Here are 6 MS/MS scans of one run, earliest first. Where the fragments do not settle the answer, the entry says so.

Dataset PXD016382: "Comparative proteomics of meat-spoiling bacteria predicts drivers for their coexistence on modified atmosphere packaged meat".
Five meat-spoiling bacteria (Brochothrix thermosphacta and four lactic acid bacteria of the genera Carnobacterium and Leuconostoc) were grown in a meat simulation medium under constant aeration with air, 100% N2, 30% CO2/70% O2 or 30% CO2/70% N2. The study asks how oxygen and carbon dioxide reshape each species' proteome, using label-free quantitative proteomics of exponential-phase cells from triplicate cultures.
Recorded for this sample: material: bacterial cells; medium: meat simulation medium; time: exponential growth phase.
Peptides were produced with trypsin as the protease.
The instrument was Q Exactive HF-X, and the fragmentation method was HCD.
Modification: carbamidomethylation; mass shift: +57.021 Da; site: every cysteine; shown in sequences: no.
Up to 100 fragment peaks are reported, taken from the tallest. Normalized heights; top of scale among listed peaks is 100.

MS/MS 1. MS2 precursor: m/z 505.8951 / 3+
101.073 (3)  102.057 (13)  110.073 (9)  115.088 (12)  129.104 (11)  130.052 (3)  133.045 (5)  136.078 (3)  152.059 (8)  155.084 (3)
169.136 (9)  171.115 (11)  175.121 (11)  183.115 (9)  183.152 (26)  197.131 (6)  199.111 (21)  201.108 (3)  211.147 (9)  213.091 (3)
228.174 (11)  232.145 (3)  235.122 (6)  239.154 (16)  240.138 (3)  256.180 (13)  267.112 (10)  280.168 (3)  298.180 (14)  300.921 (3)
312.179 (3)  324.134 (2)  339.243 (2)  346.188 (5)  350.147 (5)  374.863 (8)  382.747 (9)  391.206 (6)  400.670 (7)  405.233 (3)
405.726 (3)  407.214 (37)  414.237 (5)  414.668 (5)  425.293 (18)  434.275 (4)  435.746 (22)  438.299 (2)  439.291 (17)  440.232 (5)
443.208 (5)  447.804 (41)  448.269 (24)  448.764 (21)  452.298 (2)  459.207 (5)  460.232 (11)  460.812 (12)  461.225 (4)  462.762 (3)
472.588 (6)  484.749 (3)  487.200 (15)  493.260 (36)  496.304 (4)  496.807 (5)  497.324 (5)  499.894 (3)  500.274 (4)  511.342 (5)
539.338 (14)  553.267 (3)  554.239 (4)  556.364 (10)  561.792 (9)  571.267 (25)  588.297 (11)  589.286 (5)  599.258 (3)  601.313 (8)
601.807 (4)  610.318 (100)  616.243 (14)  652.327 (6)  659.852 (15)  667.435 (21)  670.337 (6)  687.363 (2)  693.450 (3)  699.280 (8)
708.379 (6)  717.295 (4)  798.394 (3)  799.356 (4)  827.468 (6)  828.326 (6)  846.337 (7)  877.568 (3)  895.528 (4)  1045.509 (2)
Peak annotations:
102.057	Imm-E
110.073	Imm-H
136.078	Imm-Y
175.121	y(1)
232.145	y(2)
267.112	b(2)
324.134	b(3)
346.188	y(3)
350.147	b(6)-H2O 2+
414.668	b(7)-H2O 2+
443.208	y(4)-NH3
459.207	a(4)
460.232	y(4)
487.200	b(4)
499.894	prec-H2O 3+
554.239	y(5)-NH3
571.267	y(5)
616.243	b(5)
670.337	y(6)
699.280	b(6)-H2O
717.295	b(6)
828.326	b(7)-H2O
846.337	b(7)
Proposed peptide: HEGYETEVQ[-17.0265]NNGR - 0.65; else HEGYETEVQN[-17.0265]NGR - 0.05
Same sequence; the site is what is uncertain.

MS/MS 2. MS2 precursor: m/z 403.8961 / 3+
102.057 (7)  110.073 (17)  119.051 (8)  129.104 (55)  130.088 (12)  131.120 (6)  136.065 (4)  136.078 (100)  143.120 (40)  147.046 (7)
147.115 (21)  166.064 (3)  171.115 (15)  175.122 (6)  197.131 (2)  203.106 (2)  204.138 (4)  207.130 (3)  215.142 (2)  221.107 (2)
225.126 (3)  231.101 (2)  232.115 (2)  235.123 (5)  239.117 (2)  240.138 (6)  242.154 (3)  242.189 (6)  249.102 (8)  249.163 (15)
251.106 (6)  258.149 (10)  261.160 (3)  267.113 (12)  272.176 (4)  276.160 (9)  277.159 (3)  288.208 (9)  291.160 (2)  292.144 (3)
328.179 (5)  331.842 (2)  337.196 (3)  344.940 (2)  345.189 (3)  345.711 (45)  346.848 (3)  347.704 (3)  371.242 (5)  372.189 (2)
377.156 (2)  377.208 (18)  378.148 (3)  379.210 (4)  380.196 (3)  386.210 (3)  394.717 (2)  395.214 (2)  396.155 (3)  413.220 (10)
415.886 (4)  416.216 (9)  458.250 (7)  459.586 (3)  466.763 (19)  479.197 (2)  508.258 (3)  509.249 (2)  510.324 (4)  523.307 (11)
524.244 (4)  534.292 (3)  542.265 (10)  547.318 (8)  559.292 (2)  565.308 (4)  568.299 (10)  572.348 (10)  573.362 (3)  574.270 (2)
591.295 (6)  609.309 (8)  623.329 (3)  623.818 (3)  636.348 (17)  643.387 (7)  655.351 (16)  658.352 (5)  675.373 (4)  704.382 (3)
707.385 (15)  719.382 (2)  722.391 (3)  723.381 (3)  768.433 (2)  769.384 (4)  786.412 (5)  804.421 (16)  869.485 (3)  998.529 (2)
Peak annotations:
102.057	Imm-E
129.104	y(1)-H2O
130.088	y(1)-NH3
136.078	Imm-Y
147.115	y(1)
249.163	a(2)
258.149	y(2)-H2O
276.160	y(2)
277.159	b(2)
377.208	y(3)
386.210	int(KEQ)
466.763	y(8) 2+
523.307	y(9) 2+
547.318	y(5)
658.352	y(6)-NH3
675.373	y(6)
719.382	b(6)
786.412	y(7)-H2O
804.421	y(7)
Proposed peptide: YLKEQGITEK as its M+1 isotope - 0.99
Bonds covered: 9 of 9
Protein match: Chaperone protein ClpB (clpB, A0A5F0MCG8)
Species: Carnobacterium divergens
Stretches of unproven order: none

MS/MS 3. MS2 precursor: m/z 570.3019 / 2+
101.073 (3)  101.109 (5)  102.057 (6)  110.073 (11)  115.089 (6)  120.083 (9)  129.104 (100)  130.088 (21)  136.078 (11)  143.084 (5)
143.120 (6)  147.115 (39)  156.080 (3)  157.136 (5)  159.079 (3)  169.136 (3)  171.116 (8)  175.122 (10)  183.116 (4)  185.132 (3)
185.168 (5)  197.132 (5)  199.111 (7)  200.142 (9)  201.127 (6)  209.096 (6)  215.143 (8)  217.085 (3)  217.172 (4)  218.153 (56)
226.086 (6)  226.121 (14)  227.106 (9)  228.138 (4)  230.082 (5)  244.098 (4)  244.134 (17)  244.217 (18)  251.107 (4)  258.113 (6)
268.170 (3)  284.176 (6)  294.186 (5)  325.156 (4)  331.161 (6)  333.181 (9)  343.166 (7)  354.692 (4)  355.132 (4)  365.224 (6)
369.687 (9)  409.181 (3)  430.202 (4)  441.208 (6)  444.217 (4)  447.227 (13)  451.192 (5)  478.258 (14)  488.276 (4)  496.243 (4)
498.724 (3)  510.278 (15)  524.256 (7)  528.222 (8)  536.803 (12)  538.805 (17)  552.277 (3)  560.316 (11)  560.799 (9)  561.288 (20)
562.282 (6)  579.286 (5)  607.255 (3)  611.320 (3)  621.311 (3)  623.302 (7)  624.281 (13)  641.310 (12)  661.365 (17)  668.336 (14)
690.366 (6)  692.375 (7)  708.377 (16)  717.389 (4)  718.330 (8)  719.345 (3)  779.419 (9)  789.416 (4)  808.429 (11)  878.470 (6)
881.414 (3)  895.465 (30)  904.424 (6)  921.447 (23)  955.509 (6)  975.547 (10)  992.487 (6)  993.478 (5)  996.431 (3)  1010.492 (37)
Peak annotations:
101.109	a(1)
120.083	Imm-F
129.104	y(1)-H2O
130.088	y(1)-NH3
147.115	y(1)
200.142	y(2)-H2O
201.127	y(2)-NH3
218.153	y(2)
226.121	b(2)-H2O
227.106	b(2)-NH3
244.134	b(2)
331.161	b(3)
333.181	y(3)
343.166	int(LND)
430.202	y(4)-NH3
444.217	int(TLND)
447.227	y(4)
451.192	int(DSFT)
560.316	y(5)
560.799	prec-H2O 2+
561.288	prec-NH3 2+
579.286	b(5)
661.365	y(6)
692.375	b(6)
808.429	y(7)
895.465	y(8)
904.424	b(8)-NH3
921.447	b(8)
992.487	b(9)
993.478	y(9)-NH3
1010.492	y(9)
Proposed peptide: KDSFTLNDAK as its M+1 isotope - 0.99
Bonds covered: 9 of 9
Stretches of unproven order: none

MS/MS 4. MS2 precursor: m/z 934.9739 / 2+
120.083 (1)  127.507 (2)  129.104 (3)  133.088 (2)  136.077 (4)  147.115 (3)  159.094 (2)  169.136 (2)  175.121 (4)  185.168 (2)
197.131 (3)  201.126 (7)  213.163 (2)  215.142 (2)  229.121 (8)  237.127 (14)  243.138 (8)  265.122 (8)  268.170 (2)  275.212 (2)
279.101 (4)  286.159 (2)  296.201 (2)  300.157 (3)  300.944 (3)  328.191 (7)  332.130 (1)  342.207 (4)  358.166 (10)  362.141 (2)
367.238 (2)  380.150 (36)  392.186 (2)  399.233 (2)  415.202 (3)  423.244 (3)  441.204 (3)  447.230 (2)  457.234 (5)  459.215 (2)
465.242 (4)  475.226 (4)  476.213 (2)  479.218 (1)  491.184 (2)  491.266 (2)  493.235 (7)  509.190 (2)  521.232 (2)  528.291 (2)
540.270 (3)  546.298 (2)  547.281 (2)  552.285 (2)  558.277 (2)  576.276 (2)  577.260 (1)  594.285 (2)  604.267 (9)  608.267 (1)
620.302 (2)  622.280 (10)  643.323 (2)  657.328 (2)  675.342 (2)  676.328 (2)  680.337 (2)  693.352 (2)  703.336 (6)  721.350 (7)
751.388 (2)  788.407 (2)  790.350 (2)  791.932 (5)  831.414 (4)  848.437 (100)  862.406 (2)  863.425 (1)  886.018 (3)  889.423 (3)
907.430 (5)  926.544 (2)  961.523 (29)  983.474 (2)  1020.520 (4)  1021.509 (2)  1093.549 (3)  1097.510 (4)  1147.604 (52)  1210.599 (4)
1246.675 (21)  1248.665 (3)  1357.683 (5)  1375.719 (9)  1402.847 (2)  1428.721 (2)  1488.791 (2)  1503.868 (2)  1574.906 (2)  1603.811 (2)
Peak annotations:
120.083	Imm-F
136.077	Imm-Y
159.094	Imm-W
175.121	y(1)
201.126	int(DL-CO)
215.142	int(LE-CO)
229.121	int(DL)
237.127	a(2)
243.138	int(LE)
265.122	b(2)
279.101	int(YD)
286.159	int(VW)
342.207	int(LEV)
358.166	int(DLE)
362.141	b(3)-H2O
380.150	b(3)
392.186	int(YDL)
415.202	int(EVW)
423.244	y(3)
457.234	int(DLEV)
465.242	a(4)
475.226	b(4)-H2O
493.235	b(4)
521.232	int(YDLE)
528.291	int(LEVW)
552.285	y(4)
594.285	a(5)
604.267	b(5)-H2O
622.280	b(5)
693.352	a(6)
703.336	b(6)-H2O
721.350	b(6)
751.388	y(6)
831.414	y(7)-NH3
848.437	y(7)
889.423	b(7)-H2O
907.430	b(7)
961.523	y(8)
1020.520	b(8)
1147.604	y(9)
1246.675	y(10)
1375.719	y(11)
1488.791	y(12)
Proposed peptide: TYDLEVWIPAQETFR as its M+1 isotope - 0.98
Bonds covered: 11 of 14
Protein match: Serine--tRNA ligase (serS, A0AAW8RA39)
Species: Carnobacterium divergens
Stretches of unproven order: T1-Y2, A10-Q11, T13-F14

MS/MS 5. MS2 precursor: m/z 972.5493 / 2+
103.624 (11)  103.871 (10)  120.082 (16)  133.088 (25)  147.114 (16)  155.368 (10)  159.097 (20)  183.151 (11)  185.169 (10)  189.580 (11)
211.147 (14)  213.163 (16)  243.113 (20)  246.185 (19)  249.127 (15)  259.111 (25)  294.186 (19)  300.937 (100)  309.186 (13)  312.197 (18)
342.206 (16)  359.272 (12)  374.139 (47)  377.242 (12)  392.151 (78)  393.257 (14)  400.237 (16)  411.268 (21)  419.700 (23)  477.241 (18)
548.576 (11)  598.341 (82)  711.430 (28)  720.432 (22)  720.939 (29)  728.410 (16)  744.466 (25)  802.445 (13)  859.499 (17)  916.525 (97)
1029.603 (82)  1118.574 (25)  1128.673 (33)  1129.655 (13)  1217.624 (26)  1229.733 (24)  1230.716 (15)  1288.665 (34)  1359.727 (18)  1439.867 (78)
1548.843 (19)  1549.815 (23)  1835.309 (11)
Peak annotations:
120.082	Imm-F
147.114	y(1)
183.151	int(LP-CO)
185.169	int(VL-CO)
211.147	int(LP)
213.163	int(VL)
246.185	y(2)
249.127	a(2)
259.111	b(2)-H2O
294.186	int(PLT-H2O)
312.197	int(PLT)
359.272	y(3)
374.139	b(3)-H2O
392.151	b(3)
411.268	int(PLTV)
711.430	y(14)-H2O 2+
720.432	y(14) 2+
720.939	y(14) 2+ M+1
744.466	y(7)
859.499	y(8)
916.525	y(9)
1029.603	y(10)
1128.673	y(11)
1229.733	y(12)
1439.867	y(14)
Proposed peptide: EFDLPLTVLGN[+0.9840]ASNLIVK - 0.95
Precursor error: +11.6 ppm
Bonds covered: 11 of 17
Protein match: UDP-N-acetylenolpyruvoylglucosamine reductase (murB, A0A2R8A315)
Species: Carnobacterium divergens
Stretches of unproven order: E1-D3, P5-L6, A12-L15

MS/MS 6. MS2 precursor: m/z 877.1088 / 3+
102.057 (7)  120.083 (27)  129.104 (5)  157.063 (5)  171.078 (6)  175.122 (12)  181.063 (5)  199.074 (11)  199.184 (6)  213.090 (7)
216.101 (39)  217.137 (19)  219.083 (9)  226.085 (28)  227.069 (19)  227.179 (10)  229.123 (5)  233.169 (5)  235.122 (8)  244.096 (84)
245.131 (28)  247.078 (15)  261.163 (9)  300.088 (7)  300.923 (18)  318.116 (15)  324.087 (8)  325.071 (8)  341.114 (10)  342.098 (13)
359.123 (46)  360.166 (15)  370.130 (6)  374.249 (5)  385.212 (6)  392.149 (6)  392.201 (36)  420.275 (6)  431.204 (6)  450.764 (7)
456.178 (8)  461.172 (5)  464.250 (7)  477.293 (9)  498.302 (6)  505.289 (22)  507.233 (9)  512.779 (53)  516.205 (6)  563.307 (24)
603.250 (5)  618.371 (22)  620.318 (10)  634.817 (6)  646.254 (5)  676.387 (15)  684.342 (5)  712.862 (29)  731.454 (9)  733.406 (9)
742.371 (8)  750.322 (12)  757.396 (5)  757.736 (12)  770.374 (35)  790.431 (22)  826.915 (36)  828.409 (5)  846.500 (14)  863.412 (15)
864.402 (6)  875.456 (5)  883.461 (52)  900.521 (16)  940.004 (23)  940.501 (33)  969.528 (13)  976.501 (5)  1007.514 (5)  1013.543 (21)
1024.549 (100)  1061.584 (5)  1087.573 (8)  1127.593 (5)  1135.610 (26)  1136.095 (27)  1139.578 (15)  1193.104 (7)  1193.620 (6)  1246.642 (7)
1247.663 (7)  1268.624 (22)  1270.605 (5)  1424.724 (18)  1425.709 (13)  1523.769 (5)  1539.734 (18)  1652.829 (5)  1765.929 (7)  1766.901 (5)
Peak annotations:
102.057	Imm-E
120.083	Imm-F
175.122	y(1)
199.184	int(IL-CO)
213.090	int(DP)
216.101	a(2)
226.085	b(2)-H2O
227.069	b(2)-NH3
227.179	int(IL)
229.123	int(LD)
233.169	int(FI-CO)
235.122	int(PH)
244.096	b(2)
245.131	y(4)-NH3 2+
261.163	int(FI)
341.114	b(3)-H2O
342.098	b(3)-NH3
359.123	b(3)
374.249	int(FIL)
385.212	int(LDGV)
392.201	int(PFF)
456.178	b(4)
464.250	y(8) 2+
505.289	int(PFFI)
507.233	int(DPFF)
512.779	y(9) 2+
563.307	y(5)
603.250	b(5)
618.371	int(PFFIL)
634.817	y(11) 2+
676.387	y(6)
684.342	y(12) 2+
712.862	y(13) 2+
731.454	int(PFFILL)
750.322	b(6)
770.374	y(14) 2+
790.431	y(7)
826.915	y(15) 2+
863.412	b(7)
883.461	y(16) 2+
940.004	y(17) 2+
940.501	y(17) 2+ M+1
976.501	b(8)
1007.514	y(9)-NH3
1013.543	y(18) 2+
1024.549	y(9)
1135.610	y(20) 2+
1139.578	y(10)
1193.104	y(21) 2+
1268.624	y(11)
1424.724	y(13)
1539.734	y(14)
1652.829	y(15)
1765.929	y(16)
Proposed peptide: NEDPFFILLDGVEDPHNLGSIMR as its M+1 isotope - 0.99
Bonds covered: 18 of 22
Stretches of unproven order: N1-E2, G19-M22